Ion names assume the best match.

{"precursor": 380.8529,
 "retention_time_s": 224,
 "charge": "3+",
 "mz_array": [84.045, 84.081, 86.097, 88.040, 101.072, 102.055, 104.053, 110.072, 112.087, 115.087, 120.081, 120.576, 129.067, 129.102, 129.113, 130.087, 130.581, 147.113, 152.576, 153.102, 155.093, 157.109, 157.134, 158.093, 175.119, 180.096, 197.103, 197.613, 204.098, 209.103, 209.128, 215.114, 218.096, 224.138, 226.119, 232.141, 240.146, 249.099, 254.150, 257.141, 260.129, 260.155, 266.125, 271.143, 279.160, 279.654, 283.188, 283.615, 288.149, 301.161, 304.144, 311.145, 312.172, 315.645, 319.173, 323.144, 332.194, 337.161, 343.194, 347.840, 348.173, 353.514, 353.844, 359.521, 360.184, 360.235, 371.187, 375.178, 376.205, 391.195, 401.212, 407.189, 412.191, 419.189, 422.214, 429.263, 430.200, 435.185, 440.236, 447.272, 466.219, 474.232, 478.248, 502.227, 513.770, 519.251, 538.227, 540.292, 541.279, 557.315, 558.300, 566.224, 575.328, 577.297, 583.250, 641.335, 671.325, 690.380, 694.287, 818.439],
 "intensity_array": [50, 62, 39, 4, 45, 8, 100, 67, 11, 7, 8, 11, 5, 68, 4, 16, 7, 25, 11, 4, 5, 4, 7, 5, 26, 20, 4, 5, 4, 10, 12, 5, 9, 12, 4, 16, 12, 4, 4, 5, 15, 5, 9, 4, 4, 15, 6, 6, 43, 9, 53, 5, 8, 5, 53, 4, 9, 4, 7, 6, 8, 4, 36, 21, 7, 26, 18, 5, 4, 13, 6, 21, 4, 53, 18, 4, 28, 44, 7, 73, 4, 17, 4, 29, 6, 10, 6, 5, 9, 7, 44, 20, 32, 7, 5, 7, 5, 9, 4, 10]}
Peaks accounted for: 147.113 = y1, 360.235 = y3, 447.272 = y4, 224.138 = y4 2+, 575.328 = y5, 304.144 = b2, 152.576 = b2 2+, 435.185 = b3, 218.096 = b3 2+, 566.224 = b4, 283.615 = b4 2+, 694.287 = b5, 129.102 = y1-H2O, 130.087 = y1-NH3, 429.263 = y4-H2O, 557.315 = y5-H2O, 558.300 = y5-NH3, 279.160 = y5-H2O 2+, 279.654 = y5-NH3 2+, 240.146 = b2-CH4SO, 371.187 = b3-CH4SO, 502.227 = b4-CH4SO, 129.113 = a1, 407.189 = a3, 538.227 = a4, 359.521 = parent-CH4SO 3+, 375.178 = parent-NH3 3+, 301.161 = internal-SGR, 84.045 = imm Q-NH3, 84.081 = imm K-NH3, 101.072 = imm Q, 104.053 = imm M, 112.087 = imm R-NH3
Call: RM(ox)MMQSGRK (about even, 50%); or RMM(ox)MQSGRK (less likely, 35%); or RMMM(ox)QSGRK (less likely, 15%)

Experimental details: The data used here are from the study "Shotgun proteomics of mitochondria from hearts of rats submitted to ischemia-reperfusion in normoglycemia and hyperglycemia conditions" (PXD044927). Sample from Rattus norvegicus. Experimental condition: material: cardiac mitochondria; treatment: ex vivo ischemia-reperfusion; medium: hyperglycemic Krebs-Henseleit buffer. Protein digestion was performed with trypsin. MS instrument: Q Exactive HF.